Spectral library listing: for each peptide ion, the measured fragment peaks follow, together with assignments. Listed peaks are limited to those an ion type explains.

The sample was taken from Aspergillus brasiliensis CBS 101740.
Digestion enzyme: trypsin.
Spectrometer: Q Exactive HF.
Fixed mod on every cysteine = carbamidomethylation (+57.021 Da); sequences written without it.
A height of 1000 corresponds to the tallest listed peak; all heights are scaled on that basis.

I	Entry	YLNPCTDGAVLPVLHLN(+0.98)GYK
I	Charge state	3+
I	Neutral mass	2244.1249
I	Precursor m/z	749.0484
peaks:
(183.149,198) [int(LP-CO)]
(211.144,206) [int(LP)]
(230.096,154) [int(PC-CO)]
(249.160,937) [a2]
(258.091,236) [int(PC)]
(277.153,416) [b2]
(367.198,216) [y3]
(391.197,189) [b3]
(423.232,123) [y7²⁺]
(482.222,188) [y4]
(521.289,478) [y9²⁺]
(595.304,188) [y5]
(732.372,260) [y6]
(845.452,223) [y7]
(1041.569,1000) [y9]
(1154.668,243) [y10]
(1253.714,191) [y11]
(1597.841,131) [y15]
Chance of being right: 99%

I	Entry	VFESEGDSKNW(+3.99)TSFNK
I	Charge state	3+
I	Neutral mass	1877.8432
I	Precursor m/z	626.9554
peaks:
(130.086,83) [y1-NH3]
(147.113,159) [y1]
(187.070,59) [int(EG)]
(189.087,100) [int(TS)]
(199.071,110) [int(ES-H2O)]
(216.133,50) [int(SK)]
(217.082,151) [int(ES)]
(219.149,1000) [a2]
(243.145,61) [y2-H2O]
(244.129,104) [y2-NH3]
(247.143,407) [b2]
(249.123,182) [int(FE-CO)]
(261.155,226) [y2]
(274.102,45) [int(SEG)]
(277.117,138) [int(FE)]
(408.225,120) [y3]
(477.245,38) [y4-H2O]
(495.256,155) [y4]
(558.274,99) [y9²⁺]
(596.301,153) [y5]
(644.300,106) [y11²⁺]
(700.306,80) [y12-NH3²⁺]
(708.825,65) [y12²⁺]
(743.325,74) [y13-H2O²⁺]
(752.340,235) [y13²⁺]
(769.345,55) [y6-NH3]
(786.379,65) [y6]
(807.853,177) [y14-H2O²⁺]
(816.857,175) [y14²⁺]
(883.387,62) [y7-NH3]
(890.394,64) [y15²⁺]
(890.890,108) [y15²⁺ isotope]
(900.414,196) [y7]
(1028.505,82) [y8]
(1115.542,100) [y9]
(1116.546,100) [y9 isotope]
(1230.589,48) [y10]
(1287.592,78) [y11]
Chance of being right: 90%